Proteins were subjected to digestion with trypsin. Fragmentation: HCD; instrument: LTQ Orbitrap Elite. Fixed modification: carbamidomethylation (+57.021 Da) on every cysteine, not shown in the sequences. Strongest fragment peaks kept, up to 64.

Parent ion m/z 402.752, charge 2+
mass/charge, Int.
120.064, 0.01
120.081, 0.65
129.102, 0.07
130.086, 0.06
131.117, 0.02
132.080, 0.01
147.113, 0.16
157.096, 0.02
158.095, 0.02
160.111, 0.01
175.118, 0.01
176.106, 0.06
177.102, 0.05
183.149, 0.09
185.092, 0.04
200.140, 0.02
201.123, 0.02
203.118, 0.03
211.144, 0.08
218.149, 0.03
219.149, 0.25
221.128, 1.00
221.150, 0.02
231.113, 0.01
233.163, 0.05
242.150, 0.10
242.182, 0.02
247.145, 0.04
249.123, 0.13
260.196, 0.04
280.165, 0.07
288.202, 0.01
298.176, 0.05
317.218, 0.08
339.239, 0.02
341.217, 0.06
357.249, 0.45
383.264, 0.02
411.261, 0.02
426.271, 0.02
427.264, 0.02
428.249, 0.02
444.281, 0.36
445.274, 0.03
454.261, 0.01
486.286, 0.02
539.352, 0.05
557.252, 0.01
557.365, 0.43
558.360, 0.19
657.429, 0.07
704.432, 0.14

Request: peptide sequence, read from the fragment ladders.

The precursor is at m/z 402.752, its charge is 2+, and its neutral mass is 803.489 Da.

Starting from water plus a proton (19.018), the y series reads from the C-terminus:
y1 147.113: +128.095 = K
y2 218.149: +71.036 = A
y3 317.218: +99.069 = V
y4 445.274: +128.056 = Q
y5 558.360: +113.086 = L/I
y6 657.429: +99.069 = V
Subtract the last y ion from the whole peptide (MH+): 147.07 = F

The sequence assigned to this spectrum is FVLQVAK, and its computed mass is 803.491 Da. Telling L from I takes more than these masses.

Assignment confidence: 0.99
Peak identities:
m/z 147.113: y1
m/z 218.149: y2
m/z 317.218: y3
m/z 445.274: y4
m/z 558.360: y5
m/z 657.429: y6
m/z 247.145: b2
m/z 129.102: y1-18
m/z 130.086: y1-17
m/z 200.140: y2-18
m/z 201.123: y2-17
m/z 427.264: y4-18
m/z 428.249: y4-17
m/z 219.149: a2
m/z 341.217: int. VLQ
m/z 120.081: imm. F